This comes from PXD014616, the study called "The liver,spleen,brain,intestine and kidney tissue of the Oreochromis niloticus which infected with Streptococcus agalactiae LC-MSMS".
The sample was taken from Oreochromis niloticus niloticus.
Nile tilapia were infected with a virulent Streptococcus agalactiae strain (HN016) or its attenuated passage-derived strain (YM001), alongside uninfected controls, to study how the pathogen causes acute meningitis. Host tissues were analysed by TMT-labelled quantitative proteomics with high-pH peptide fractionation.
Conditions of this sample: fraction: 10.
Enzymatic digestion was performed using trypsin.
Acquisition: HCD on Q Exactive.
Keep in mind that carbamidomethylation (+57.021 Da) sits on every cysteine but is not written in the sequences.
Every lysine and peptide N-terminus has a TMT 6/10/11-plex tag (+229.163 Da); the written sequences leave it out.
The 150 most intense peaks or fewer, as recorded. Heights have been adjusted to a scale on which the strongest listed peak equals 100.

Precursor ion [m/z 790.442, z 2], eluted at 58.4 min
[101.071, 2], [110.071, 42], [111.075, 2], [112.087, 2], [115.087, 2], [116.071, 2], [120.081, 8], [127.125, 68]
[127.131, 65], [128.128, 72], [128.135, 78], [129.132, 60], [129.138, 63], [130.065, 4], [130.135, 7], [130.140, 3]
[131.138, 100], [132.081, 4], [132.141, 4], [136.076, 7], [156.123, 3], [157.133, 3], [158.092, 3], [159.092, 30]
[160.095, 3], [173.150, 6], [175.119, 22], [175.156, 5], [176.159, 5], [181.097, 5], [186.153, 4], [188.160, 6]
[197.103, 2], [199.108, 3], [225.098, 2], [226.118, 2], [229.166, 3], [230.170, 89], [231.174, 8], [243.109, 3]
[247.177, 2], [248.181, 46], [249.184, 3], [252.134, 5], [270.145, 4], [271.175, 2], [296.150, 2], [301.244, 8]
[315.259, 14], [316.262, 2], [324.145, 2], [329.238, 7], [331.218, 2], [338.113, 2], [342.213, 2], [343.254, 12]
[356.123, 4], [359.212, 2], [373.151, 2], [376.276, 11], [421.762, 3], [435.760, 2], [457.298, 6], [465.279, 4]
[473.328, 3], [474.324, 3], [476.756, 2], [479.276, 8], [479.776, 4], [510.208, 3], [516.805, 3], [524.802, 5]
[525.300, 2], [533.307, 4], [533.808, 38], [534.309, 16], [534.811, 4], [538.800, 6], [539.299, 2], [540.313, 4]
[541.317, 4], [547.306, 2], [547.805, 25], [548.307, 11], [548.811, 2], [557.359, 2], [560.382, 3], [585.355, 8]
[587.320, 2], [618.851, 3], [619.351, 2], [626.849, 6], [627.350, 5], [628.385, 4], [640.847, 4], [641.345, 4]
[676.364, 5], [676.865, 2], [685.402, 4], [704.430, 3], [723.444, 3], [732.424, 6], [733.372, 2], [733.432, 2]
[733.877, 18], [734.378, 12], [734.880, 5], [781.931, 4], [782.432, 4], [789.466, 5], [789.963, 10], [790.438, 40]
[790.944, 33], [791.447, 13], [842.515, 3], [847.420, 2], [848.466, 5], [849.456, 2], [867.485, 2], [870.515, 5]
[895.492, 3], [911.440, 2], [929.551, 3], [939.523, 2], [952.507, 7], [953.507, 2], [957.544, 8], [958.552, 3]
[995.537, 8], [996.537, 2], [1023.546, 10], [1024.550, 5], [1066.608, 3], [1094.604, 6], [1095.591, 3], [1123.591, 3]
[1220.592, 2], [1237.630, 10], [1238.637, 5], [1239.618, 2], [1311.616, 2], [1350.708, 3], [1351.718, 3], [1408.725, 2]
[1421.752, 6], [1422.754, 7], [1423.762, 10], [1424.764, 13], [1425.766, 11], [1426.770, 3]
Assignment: INQFYGAPTAIR, probability 0.99
Calculated monoisotopic mass: 1578.8721 Da; Explained intensity: 61%; Bond coverage: 8 of 11; Protein's organism: Oreochromis niloticus; Observed mass: 1578.869 Da; Residues the ladder does not order: P8-I11
Annotation: 101.071 is immonium Q | 112.087 is immonium R-17 | 120.081 is immonium F | 127.125 is tag reporter | 127.131 is tag reporter | 128.128 is tag reporter | 128.135 is tag reporter | 129.132 is tag reporter | 129.138 is tag reporter | 130.135 is tag reporter | 130.140 is tag reporter | 131.138 is tag reporter | 132.141 is tag reporter+i | 136.076 is immonium Y | 158.092 is y_1-17 | 175.119 is y_1 | 226.118 is internal GAP | 230.170 is tag ion | 231.174 is tag ion+i | 252.134 is internal APT-18 | 270.145 is internal APT | 271.175 is y_2-17 | 315.259 is a_1 | 316.262 is a_1+i | 342.213 is y_3-17 | 343.254 is b_1 | 457.298 is b_2 | 540.313 is y_5-17 | 557.359 is a_3 | 585.355 is b_3 | 628.385 is y_6 | 685.402 is y_7 | 704.430 is a_4 | 732.424 is b_4 | 733.432 is b_4+i | 781.931 is p-17(2+) | 782.432 is p-17(2+)+i | 790.438 is p(2+) | 790.944 is p(2+)+i | 791.447 is p(2+)+2i | 848.466 is y_8 | 895.492 is b_5 | 952.507 is b_6 | 953.507 is b_6+i | 995.537 is y_9 | 996.537 is y_9+i | 1023.546 is b_7 | 1024.550 is b_7+i | 1123.591 is y_10 | 1220.592 is y_11-17 | 1237.630 is y_11 | 1238.637 is y_11+i